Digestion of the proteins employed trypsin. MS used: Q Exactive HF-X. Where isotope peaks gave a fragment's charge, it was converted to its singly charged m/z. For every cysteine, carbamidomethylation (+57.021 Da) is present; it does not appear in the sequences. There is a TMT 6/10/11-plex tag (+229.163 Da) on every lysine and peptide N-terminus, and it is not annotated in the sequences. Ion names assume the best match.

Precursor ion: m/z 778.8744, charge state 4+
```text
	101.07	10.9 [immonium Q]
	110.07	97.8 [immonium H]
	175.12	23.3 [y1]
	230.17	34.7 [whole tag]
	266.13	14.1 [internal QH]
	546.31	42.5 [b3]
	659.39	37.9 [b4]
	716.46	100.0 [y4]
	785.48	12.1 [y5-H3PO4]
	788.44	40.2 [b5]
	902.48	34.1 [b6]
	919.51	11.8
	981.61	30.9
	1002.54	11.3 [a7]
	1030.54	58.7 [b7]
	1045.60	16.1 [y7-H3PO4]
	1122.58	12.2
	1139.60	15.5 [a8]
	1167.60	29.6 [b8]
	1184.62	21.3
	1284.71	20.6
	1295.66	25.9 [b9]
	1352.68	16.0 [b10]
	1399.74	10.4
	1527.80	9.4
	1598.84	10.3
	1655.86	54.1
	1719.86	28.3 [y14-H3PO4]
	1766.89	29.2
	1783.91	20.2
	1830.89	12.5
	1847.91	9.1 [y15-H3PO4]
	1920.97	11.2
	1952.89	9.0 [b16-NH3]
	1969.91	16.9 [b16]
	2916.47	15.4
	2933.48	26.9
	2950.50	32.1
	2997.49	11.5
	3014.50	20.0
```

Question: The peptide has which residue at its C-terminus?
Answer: Arginine, i.e. R.

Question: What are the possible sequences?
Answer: STQIENQHQGAQDTSDLM[+15.9949]S[+79.9663]PSKR [high]

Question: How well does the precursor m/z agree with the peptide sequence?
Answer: That is an error of -0.4 ppm, since the calculated m/z is 778.8747.